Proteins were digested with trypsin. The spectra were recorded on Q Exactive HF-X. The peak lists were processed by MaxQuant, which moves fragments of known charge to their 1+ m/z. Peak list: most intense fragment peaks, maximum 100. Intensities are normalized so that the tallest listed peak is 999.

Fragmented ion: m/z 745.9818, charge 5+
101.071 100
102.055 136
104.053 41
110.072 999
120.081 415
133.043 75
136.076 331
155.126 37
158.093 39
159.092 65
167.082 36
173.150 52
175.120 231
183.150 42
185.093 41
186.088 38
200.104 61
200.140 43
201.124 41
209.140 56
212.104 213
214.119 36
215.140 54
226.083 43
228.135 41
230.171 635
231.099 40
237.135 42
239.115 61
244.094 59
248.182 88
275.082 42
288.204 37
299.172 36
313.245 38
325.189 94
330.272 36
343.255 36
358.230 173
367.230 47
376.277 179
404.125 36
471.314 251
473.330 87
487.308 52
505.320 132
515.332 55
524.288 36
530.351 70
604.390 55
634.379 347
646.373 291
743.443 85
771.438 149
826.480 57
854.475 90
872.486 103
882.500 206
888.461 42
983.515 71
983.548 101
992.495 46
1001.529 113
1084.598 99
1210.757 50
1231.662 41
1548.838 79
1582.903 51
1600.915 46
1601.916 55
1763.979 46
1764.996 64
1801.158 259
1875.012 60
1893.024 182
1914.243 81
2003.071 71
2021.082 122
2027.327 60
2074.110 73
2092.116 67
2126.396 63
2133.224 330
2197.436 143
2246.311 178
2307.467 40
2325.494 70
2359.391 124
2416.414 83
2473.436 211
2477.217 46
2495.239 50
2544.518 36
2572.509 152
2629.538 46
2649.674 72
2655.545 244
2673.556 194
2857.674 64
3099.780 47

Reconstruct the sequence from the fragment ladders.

The precursor is at m/z 745.9818, its charge is 5+, and its neutral mass is 3724.873 Da.

The y-ion series, read from the C-terminus, with a start of 19.018 (water plus a proton):
y1 175.120: +156.102 = R
y2 288.204: +113.084 = L/I
y4 515.332: +227.128 = a mass that would fit A + R, or L/I + N, or Q + V
y5 646.373: +131.041 = M
y7 882.500: +236.127 = a mass that would fit H + V
y8 983.548: +101.048 = T
y9 1084.598: +101.050 = T
y10 1231.662: +147.064 = F
Step from the last y ion to MH+: 2494.22 = a gap, left open

From the N-terminus, the b series, with one proton (1.007) as its origin:
b1 358.230: +357.223 = Q with the terminal +229.16
b2 471.314: +113.084 = L/I
b3 634.379: +163.065 = Y
b4 771.438: +137.059 = H
b5 872.486: +101.048 = T
b6 1001.529: +129.043 = E
b? 1600.915: +599.386 = a gap, left open
b? 1763.979: +163.064 = Y
b? 1893.024: +129.045 = E
b? 2021.082: +128.058 = Q
b? 2092.116: +71.034 = A
b? 2495.239: +403.123 = a gap, left open

Together the steps give [TMT6plex]-QLYHTE<gap 599.386>YEQA<gap 403.123>FTT<gap 236.127>M<gap 227.128>LR, with each open stretch written as its mass. I and L are not distinguished.

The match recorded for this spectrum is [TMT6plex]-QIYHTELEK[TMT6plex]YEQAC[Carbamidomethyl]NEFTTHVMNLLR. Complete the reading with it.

599.386: LEK[TMT6plex], 599.385 by calculation
403.123: C[Carbamidomethyl]NE, 403.116 by calculation
236.127: HV, 236.127 by calculation
227.128: NL, 227.127 by calculation
Calculated mass 3724.875 Da; observed 3724.873 Da.

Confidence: near certain
Ions assigned:
* 175.120 = y1
* 288.204 = y2
* 515.332 = y4
* 646.373 = y5
* 882.500 = y7
* 983.548 = y8
* 1084.598 = y9
* 1231.662 = y10
* 358.230 = b1
* 471.314 = b2
* 634.379 = b3
* 771.438 = b4
* 872.486 = b5
* 1001.529 = b6
* 1600.915 = b9
* 1763.979 = b10
* 1893.024 = b11
* 2021.082 = b12
* 2092.116 = b13
* 2495.239 = b16
* 158.093 = y1-NH3
* 854.475 = b5-H2O
* 983.515 = b6-H2O
* 1582.903 = b9-H2O
* 1875.012 = b11-H2O
* 2003.071 = b12-H2O
* 2074.110 = b13-H2O
* 2477.217 = b16-H2O
* 743.443 = a4
* 200.104 = int(QA)
* 200.140 = int(NL-CO)
* 209.140 = int(HV-CO)
* 226.083 = int(NE-H2O)
* 228.135 = int(NL)
* 231.099 = int(TE)
* 237.135 = int(HV)
* 239.115 = int(HT)
* 244.094 = int(NE)
* 275.082 = int(C[Carbamidomethyl]N)
* 404.125 = int(C[Carbamidomethyl]NE)
* 487.308 = int(EK[TMT6plex])
* 101.071 = immonium Q
* 102.055 = immonium E
* 104.053 = immonium M
* 110.072 = immonium H
* 120.081 = immonium F
* 133.043 = immonium C(cam)
* 136.076 = immonium Y
* 230.171 = tag ion
* 1601.916 = b9 isotope
* 1764.996 = b10 isotope